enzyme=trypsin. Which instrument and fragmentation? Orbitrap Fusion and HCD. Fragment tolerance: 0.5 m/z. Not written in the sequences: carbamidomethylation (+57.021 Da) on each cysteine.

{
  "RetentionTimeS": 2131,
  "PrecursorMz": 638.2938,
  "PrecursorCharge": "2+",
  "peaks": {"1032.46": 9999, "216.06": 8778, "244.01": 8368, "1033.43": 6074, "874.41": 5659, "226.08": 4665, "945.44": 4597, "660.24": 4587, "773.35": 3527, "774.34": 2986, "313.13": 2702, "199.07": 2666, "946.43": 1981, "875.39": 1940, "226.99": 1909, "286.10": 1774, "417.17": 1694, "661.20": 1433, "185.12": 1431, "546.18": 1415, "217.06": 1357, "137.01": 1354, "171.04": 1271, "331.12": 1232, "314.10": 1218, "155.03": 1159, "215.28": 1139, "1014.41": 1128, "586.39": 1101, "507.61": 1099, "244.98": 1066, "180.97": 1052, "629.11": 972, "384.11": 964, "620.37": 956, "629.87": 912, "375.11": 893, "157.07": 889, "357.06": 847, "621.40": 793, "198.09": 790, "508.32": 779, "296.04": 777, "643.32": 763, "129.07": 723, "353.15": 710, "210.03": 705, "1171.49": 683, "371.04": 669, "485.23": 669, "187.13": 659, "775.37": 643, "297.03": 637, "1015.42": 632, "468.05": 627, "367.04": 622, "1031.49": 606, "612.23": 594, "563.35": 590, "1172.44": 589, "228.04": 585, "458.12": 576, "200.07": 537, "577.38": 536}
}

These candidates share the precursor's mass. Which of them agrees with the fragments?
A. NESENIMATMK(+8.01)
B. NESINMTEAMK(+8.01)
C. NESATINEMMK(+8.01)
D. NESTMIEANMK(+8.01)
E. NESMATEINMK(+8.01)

Best fit: C
Counting the matched b and y ions gives 7 for A, 8 for B, 11 for C, 8 for D and 6 for E.

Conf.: high
Labelled peaks: 155.03 (y1), 286.10 (y2), 417.17 (y3), 546.18 (y4), 660.24 (y5), 773.35 (y6), 874.41 (y7), 945.44 (y8), 1032.46 (y9), 244.01 (b2), 331.12 (b3), 137.01 (y1-H2O), 643.32 (y5-NH3), 1014.41 (y9-H2O), 226.08 (b2-H2O), 313.13 (b3-H2O), 384.11 (b4-H2O), 485.23 (b5-H2O), 216.06 (a2), 629.11 (prec-H2O²⁺), 661.20 (y5 isotope), 875.39 (y7 isotope), 946.43 (y8 isotope), 1033.43 (y9 isotope)